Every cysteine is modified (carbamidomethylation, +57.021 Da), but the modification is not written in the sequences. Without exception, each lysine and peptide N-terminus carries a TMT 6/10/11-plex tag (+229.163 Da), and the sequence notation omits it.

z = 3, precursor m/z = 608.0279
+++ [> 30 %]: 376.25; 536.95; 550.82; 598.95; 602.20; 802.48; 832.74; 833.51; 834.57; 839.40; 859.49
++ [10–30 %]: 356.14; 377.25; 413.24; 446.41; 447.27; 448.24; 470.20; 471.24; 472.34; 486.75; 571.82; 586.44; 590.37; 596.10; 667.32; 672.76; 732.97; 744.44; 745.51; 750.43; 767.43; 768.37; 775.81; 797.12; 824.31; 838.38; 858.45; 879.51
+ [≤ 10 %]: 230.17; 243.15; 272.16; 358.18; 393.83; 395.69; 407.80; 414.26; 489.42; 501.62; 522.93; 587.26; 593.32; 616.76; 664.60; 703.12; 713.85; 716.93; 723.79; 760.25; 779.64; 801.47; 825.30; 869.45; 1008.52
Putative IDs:
* QKVEECTLK | secure, 99%
Elemental formula: C71[13C]12H143N16[15N]3O23S | Precursor mass error: -1.1 ppm | Share of listed intensity explained: 22% | Cleavages seen: 7 of 8 | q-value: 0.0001 | Protein: Guanine nucleotide exchange factor VAV2 (VAV2, P52735) | Position in protein: 309-317 | Residues whose order the peaks leave open: K2-V3
Ions assigned:
m/z 376.25: y1
m/z 489.42: y2
m/z 590.37: y3
m/z 750.43: y4
m/z 879.51: y5
m/z 1008.52: y6
m/z 732.97: y8^2
m/z 407.80: b3^2
m/z 536.95: b5^2
m/z 616.76: b6^2
m/z 667.32: b7^2
m/z 472.34: b4^2 or y2-NH3
m/z 602.20: p-H2O^3

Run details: Source organism: Homo sapiens. Sample conditions: fraction: 5. Proteolysis: trypsin. Which instrument and fragmentation? Orbitrap Fusion Lumos and CID. MS2 resolution: low (0.5 m/z tolerance).